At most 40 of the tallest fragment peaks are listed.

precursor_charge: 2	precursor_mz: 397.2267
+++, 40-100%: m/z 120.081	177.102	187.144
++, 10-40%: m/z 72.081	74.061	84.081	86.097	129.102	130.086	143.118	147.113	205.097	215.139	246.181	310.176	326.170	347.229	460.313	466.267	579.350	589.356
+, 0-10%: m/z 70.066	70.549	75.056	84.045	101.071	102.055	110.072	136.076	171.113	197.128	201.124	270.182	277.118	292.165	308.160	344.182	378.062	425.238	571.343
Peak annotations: 72.081: immonium V; 74.061: immonium T; 84.045: immonium E-H2O; 84.081: immonium K-NH3; 86.097: immonium L/I; 102.055: immonium E; 120.081: immonium F; 129.102: y1-H2O; 130.086: y1-NH3; 147.113: y1; 177.102: a2; 187.144: IT-CO internal; 197.128: IT-H2O internal; 201.124: TV internal; 205.097: b2; 215.139: IT internal; 246.181: y2; 277.118: FE internal; 326.170: EIT-H2O internal; 344.182: EIT internal; 347.229: y3; 460.313: y4; 571.343: y5-H2O; 589.356: y5
Interpretation: GFEITVK, confident
PTMs: none
Molecular formula: C37H60N8O11
Calculated mass: 792.4382 Da
Precursor mass error: +0.9 ppm
Matched intensity: 81%
Backbone bonds with an ion: 5 of 6
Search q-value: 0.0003
Source protein: Beta-glucosidase (SAMN05444388_104193, A0A1M5MJ24)
Location: 262-268
Species: Flavobacterium johnsoniae
Measured neutral mass: 792.439 Da

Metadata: The sample originates from Flavobacterium johnsoniae. The sample: strain: CJ1827 (streptomycin-resistant derivative of ATCC 17061); material: cell lysate; medium: Casitone Yeast Extract (CYE); extract: anti-GFP co-immunoprecipitation after DSSO cross-linking. Protein cleavage by trypsin. Instrument for these spectra: Q Exactive Plus. The software merged each recognised isotope cluster into one peak at charge 1.